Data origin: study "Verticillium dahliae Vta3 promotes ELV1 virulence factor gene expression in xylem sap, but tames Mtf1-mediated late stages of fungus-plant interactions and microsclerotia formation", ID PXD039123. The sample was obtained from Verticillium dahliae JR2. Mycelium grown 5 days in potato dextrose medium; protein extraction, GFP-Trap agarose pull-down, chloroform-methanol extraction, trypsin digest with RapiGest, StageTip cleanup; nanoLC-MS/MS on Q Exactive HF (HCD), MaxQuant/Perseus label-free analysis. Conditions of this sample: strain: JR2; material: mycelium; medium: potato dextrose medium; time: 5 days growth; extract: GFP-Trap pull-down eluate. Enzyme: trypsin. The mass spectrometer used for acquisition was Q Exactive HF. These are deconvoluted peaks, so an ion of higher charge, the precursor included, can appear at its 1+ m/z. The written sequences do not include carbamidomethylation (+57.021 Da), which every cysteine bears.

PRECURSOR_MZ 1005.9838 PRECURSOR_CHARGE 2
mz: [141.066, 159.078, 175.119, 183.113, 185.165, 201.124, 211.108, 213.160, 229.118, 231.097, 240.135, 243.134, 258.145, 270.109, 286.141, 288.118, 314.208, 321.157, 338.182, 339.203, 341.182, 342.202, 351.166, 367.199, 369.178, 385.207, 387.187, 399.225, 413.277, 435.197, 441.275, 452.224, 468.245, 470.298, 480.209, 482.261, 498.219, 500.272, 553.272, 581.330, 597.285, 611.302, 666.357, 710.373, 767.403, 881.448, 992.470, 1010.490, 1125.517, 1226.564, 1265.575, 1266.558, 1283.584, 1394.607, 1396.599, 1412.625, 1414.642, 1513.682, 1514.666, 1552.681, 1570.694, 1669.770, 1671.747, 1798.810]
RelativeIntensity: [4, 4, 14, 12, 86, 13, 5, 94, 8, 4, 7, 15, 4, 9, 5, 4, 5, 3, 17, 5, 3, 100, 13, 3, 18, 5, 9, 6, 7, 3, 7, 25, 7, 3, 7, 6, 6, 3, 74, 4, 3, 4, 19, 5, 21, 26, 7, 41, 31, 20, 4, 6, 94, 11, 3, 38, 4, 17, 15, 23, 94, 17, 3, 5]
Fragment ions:
  342.202 b3
  1283.584 y11
  1570.694 y14
  213.160 b2
  185.165 a2
  553.272 y4
  1010.490 y8
  1412.625 y12
  1125.517 y9
  881.448 y7
  452.224 y3
  1552.681 y14-H2O
  767.403 y6
  1226.564 y10
  666.357 y5
  1669.770 y15
  1513.682 y13
  338.182 y2
  243.134 IE internal
  175.119 y1
  201.124 EV-CO internal
  1394.607 y12-H2O
  387.187 EVGT internal
  270.109 GTE-H2O internal
  229.118 EV internal
  992.470 y8-H2O
  240.135 VGT-H2O internal
  413.277 a4
  441.275 b4
  1266.558 y11-NH3
  399.225 IEVG internal
  710.373 b7-H2O
  211.108 EV-H2O internal
  1798.810 y16
  286.141 EVG internal
  314.208 a3
  288.118 GTE internal
  581.330 b6-H2O
  1265.575 y11-H2O
  159.078 GT internal
  258.145 VGT internal
  141.066 GT-H2O internal
  231.097 TE internal
  321.157 y2-NH3
  435.197 y3-NH3
Suggested sequence: VIEVGTEGTDENTITNYR
Conf.: 99%
Not ruled out: nothing close
Formula: C84H135N23O34
Theoretical neutral mass: 2009.9542 Da
Mass error: -0.6 ppm
Intensity explained: 89%
Stretches of unproven order: V1-I2